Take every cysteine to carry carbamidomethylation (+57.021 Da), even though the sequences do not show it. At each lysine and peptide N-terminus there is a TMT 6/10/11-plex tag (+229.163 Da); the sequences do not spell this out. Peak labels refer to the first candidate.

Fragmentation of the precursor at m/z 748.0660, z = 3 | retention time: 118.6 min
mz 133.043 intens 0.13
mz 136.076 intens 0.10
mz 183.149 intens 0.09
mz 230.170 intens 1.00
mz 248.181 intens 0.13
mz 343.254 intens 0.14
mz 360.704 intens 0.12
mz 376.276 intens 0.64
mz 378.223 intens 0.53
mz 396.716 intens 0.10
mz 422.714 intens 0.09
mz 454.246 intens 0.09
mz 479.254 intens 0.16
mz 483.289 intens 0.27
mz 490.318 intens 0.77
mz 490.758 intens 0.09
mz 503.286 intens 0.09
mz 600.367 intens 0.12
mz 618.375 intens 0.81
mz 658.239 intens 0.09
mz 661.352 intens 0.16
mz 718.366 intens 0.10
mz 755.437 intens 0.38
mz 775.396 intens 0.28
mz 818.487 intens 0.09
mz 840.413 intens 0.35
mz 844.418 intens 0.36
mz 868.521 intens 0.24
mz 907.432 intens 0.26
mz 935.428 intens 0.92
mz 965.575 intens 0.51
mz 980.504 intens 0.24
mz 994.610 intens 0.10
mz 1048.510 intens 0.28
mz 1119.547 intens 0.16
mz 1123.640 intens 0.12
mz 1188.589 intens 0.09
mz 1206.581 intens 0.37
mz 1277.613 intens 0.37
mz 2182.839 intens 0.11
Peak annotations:
ion	m/z
imm C(cam)	133.043
cleaved tag	230.170
b(1)	343.254
y(1)	376.276
y(4)++	378.223
y(6)++	483.289
y(2)	490.318
b(2)	503.286
y(3)-H2O	600.367
y(3)	618.375
b(4)	661.352
y(4)	755.437
b(6)	775.396
y(5)	868.521
a(7)	907.432
b(7)	935.428
y(6)	965.575
b(8)	1048.510
b(9)	1119.547
y(8)	1123.640
b(10)	1206.581
b(11)	1277.613
Proposed sequence: ICGTGGCLASAPLHQNK, 99%
Modified residues: only the fixed ones
Error: -0.1 ppm
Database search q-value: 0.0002
Organism: Homo sapiens
Residues whose order the peaks leave open: G3-T4

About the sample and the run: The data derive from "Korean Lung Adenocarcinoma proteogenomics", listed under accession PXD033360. The sample analysed here came from Homo sapiens. Conditions of this sample: material: lung tissue; clinical group: never-smoker lung adenocarcinoma without EGFR or ALK alteration; extract: tryptic peptides, high-pH reversed-phase fraction, global proteome; fraction: 10. The enzyme used for digestion was trypsin. Mass spectrometer Q Exactive, fragmentation HCD.